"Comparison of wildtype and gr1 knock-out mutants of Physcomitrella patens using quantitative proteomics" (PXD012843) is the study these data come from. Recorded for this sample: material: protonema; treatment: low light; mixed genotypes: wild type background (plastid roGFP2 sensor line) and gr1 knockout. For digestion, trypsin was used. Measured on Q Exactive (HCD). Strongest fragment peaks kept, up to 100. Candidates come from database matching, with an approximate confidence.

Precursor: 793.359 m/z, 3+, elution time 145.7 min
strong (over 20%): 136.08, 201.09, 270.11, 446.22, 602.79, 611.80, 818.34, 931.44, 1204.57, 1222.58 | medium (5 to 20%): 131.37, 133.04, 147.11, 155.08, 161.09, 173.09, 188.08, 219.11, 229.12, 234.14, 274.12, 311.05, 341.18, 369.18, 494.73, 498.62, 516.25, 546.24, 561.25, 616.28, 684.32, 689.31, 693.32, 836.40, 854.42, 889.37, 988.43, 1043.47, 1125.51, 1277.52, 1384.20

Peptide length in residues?
21 residues in total.

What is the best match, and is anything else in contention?
LC(cam)DQVSDAVLDAC(cam)LEQDPDSK (very strong)

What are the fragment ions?
Imm-C(cam) (133.04), y1 (147.11), y2 (234.14), b2 (274.12), y4 (446.22), y9(2+) (546.24), y5 (561.25), b5 (616.28), y6 (689.31), b7 (818.34), b8 (889.37), y8 (931.44), b9 (988.43), y11 (1277.52)

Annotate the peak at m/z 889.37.
m/z 889.37 is b8: the first 8 residues (LCDQVSDA), charge 1+.

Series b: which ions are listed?
b2, b5, b7, b8 and b9.